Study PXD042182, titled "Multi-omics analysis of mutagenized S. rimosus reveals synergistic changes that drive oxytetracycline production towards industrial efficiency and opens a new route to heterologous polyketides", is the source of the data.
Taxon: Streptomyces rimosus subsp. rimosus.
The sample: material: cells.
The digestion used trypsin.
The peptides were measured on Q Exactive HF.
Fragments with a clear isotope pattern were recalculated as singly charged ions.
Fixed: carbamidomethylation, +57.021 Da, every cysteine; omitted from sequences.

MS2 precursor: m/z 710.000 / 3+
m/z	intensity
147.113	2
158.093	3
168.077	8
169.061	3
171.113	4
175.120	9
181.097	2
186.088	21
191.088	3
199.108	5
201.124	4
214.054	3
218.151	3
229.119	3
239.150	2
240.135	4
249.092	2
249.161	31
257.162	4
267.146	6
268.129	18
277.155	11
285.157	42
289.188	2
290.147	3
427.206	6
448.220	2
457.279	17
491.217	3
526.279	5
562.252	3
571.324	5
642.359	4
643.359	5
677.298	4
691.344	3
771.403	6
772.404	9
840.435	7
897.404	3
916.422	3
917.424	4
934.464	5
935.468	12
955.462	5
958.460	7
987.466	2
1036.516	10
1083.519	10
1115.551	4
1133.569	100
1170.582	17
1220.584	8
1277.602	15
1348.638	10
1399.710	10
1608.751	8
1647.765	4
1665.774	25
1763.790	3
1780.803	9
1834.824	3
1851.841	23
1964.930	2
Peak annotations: y1 +R at 175.12; y2 +D at 290.15; y3 +H at 427.21; y4 +V at 526.28; y7 +TNV at 840.44; y8 +D at 955.46; y9 +Q at 1083.52; y10 +H at 1220.58; y11 +G at 1277.60; y12 +A at 1348.64; y14 +PY at 1608.75; y15 +G at 1665.77; y16 +D at 1780.80; y17 +A at 1851.84; y18 +L at 1964.93; b2 +YL at 277.16; y1-NH3 at 158.09; y15-H2O at 1647.77; y16-NH3 at 1763.79; y17-NH3 at 1834.82; y17-H2O^2 at 917.42; a2 at 249.16
Matches:
  YLADGPYAGHQDTNVVHDR (confidence 0.99)
Chemical formula: C92H134N28O31 | Theoretical neutral mass: 2126.9770 Da | Matched intensity: 35% | Backbone bonds with an ion: 15 of 18 | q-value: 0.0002 | Organism: Streptomyces rimosus | Measured neutral mass: 2126.978 Da | Order not shown by the fragments: P6-Y7, T13-V15